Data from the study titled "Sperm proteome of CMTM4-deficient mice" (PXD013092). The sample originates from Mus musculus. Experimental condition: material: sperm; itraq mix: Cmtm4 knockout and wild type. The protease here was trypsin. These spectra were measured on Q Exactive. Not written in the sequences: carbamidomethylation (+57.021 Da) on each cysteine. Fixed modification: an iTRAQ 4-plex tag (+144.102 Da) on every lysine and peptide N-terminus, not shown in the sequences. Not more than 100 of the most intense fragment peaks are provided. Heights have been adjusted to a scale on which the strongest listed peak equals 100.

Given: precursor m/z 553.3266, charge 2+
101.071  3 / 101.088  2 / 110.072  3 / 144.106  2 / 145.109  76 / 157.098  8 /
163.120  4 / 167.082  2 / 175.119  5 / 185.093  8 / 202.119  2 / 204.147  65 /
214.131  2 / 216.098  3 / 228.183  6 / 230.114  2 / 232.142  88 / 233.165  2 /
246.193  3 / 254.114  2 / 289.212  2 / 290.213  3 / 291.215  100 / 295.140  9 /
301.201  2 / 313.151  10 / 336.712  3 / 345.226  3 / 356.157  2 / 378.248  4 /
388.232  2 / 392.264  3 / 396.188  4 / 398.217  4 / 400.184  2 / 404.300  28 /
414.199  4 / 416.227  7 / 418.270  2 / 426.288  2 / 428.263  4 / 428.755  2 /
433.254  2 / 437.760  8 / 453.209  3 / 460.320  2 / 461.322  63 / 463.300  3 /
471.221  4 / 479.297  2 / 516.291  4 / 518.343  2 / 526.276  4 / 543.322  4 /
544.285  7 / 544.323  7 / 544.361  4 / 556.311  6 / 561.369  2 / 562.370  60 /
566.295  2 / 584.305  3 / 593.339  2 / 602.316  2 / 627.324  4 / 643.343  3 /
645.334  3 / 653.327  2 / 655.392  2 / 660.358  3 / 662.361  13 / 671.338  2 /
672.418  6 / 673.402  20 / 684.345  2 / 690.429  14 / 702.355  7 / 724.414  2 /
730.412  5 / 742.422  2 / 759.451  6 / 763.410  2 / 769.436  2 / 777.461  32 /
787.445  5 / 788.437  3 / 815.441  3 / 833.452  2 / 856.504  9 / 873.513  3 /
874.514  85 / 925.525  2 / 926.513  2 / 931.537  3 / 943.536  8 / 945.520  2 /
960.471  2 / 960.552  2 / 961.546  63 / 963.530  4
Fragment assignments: 101.071 imm Q | 145.109 tag ion | 157.098 PS-CO internal | 167.082 PS-H2O internal | 185.093 PS internal | 202.119 QT-CO internal | 204.147 a1 | 216.098 SQ internal | 230.114 QT internal | 232.142 b1 | 291.215 y1 | 295.140 PSQ-H2O internal | 301.201 a2 | 313.151 PSQ internal | 336.712 y5-H2O^2 | 388.232 a3 | 398.217 b3-H2O | 404.300 y2 | 414.199 PSQT internal | 416.227 b3 | 428.755 y7-H2O^2 | 437.760 y7^2 | 461.322 y3 | 471.221 PSQTG internal | 516.291 a4 | 526.276 b4-H2O | 544.285 b4 | 544.323 prec-H2O^2 | 544.361 y4-H2O | 562.370 y4 | 584.305 PSQTGL internal | 627.324 b5-H2O | 645.334 b5 | 672.418 y5-H2O | 673.402 y5-NH3 | 684.345 b6-H2O | 690.429 y5 | 702.355 b6 | 759.451 y6-H2O | 777.461 y6 | 787.445 a7 | 815.441 b7 | 856.504 y7-H2O | 874.514 y7
Ranked matches:
1. SPSQTGLK | 99%
Molecular formula: C42[13C]6H84N12[15N]2O15
Monoisotopic mass: 1104.6383 Da
Precursor mass error: +0.4 ppm
Backbone bonds with an ion: 7 of 7
From protein: Alpha-N-acetylgalactosaminide alpha-2,6-sialyltransferase 2 (St6galnac2, C0J8I2)
Protein positions: 98-105
Protein's organism: Mus musculus
Order not shown by the fragments: none